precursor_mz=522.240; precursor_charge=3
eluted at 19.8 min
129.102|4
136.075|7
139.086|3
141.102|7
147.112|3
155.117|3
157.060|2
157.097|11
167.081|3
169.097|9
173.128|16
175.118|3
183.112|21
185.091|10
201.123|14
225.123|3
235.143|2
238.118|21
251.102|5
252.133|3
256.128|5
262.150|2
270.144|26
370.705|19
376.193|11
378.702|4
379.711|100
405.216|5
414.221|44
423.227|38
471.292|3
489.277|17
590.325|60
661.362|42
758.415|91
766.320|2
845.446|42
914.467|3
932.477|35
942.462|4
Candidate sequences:
1. STM(+15.99)DHYAASNPLNK (toss-up, 60%)
Neutral mass: 1563.698 Da
Fragment ions:
| m/z | ion |
|---|---|
| 147.112 | y1 |
| 471.292 | y4 |
| 129.102 | y1-H2O |
| 136.075 | imm Y |

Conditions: Cleaved with trypsin. The peptide ions were fragmented by HCD; the mass spectrometer was Orbitrap Exploris 480.